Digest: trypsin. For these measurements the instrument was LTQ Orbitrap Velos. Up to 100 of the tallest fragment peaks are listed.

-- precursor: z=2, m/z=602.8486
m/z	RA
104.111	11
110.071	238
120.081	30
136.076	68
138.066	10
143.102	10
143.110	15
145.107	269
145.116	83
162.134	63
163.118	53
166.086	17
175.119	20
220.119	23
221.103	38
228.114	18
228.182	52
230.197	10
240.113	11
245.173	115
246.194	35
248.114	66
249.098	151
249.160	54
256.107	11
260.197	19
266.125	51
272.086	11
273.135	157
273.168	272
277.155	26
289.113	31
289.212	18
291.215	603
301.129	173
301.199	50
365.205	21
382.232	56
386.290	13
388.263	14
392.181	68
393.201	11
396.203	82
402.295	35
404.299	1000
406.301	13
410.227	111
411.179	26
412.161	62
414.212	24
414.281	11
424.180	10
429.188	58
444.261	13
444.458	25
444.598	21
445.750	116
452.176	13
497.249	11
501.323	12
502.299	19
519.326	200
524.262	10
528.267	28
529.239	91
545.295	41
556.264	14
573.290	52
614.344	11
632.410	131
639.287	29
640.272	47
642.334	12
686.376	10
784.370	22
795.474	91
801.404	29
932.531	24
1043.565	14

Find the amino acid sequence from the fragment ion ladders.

The 2+ precursor at m/z 602.8486 corresponds to a neutral mass of 1203.683 Da.

y ions: C-terminus first, starting mass water plus a proton (19.018):
y1 291.215: +272.197 = K(+144.10)
y2 404.299: +113.084 = L/I
y3 519.326: +115.027 = D
y4 632.410: +113.084 = L/I
y5 795.474: +163.064 = Y
y6 932.531: +137.057 = H
Step from the last y ion to MH+: 272.16 = Q with the terminal +144.10

Start at 1.007 (a proton) and follow the b series from the N-terminus:
b1 273.168: +272.161 = Q with the terminal +144.10
b2 410.227: +137.059 = H
b3 573.290: +163.063 = Y
b4 686.376: +113.086 = L/I
b5 801.404: +115.028 = D
The whole peptide (MH+ - H2O) lies 385.28 above the last b ion, matching perhaps K(+144.10) + L/I (order unknown)

[iTRAQ4plex]-QHYIDLK[iTRAQ4plex] is the matched peptide, and its calculated mass is 1203.686 Da. Caveat: nothing in these steps tells L from I.

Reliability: almost certain, 99%
Assigned peaks: y2 (404.299), y1 (291.215), b1 (273.168), immonium H (110.071), y3 (519.326), int HY (301.129), int HY-CO (273.135), y4 (632.410), a1 (245.173), b2 (410.227), int HYID (529.239), y5 (795.474), immonium Y (136.076), int YID (392.181), a2 (382.232), int YI-CO (249.160), b3 (573.290), a3 (545.295), b5 (801.404), int YI (277.155), int HYI (414.212), y6 (932.531), b5-NH3 (784.370), y3-NH3 (502.299), b3-NH3 (556.264), y2-H2O (386.290), b2-NH3 (393.201), b4 (686.376)